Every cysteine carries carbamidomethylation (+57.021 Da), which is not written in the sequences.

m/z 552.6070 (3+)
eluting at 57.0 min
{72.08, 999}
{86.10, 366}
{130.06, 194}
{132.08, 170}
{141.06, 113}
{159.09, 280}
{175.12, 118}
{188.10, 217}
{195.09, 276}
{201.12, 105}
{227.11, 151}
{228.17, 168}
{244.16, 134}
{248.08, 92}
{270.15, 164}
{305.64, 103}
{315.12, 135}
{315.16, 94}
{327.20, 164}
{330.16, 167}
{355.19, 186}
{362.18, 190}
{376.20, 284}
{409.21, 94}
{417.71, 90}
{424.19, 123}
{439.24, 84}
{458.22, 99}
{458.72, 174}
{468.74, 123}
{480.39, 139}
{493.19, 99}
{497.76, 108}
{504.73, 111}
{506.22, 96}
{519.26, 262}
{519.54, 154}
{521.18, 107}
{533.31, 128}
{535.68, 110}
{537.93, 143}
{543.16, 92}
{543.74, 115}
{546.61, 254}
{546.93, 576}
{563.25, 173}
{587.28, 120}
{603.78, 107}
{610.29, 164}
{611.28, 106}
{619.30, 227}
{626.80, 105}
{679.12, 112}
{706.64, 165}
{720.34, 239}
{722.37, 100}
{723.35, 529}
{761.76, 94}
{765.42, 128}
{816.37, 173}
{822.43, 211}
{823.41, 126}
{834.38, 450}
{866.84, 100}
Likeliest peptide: HGATGWLVNTGWSGGR
Certainty: secure
Modified residues: none; Calculated monoisotopic mass: 1654.7964 Da; Precursor error: +1.6 ppm; Backbone bonds with an ion: 9 of 15; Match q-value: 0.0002; Source protein: phosphoenolpyruvate carboxykinase (ATP) (L484_025529, W9RZL3); Measured neutral mass: 1654.799 Da; Residues whose order the peaks leave open: H1-G2, A3-G5, G11-W12, S13-G15
Peak labels:
175.12: y1
376.20: y4
619.30: y6
720.34: y7
834.38: y8
195.09: b2
424.19: b5
305.64: b6++
723.35: b7
362.18: b7++
822.43: b8
468.74: b9++
519.26: b10++
816.37: y8-H2O
458.22: y9-H2O++
458.72: y9-NH3++
722.37: y14-H2O++
546.61: precursor-H2O+++
546.93: precursor-NH3+++
72.08: immonium V
86.10: immonium L/I
159.09: immonium W

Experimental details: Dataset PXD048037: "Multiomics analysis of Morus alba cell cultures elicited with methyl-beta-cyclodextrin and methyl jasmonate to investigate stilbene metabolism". The sample material stems from Morus alba. Conditions of this sample: material: suspension culture cells; extract: total protein, phenol extraction, tryptic digest; treatment: control (unelicited); time: 24 h. The peptides result from digestion with trypsin. Mass spectrometer: 6550 iFunnel Q-TOF LC/MS. Fragmentation method: CID.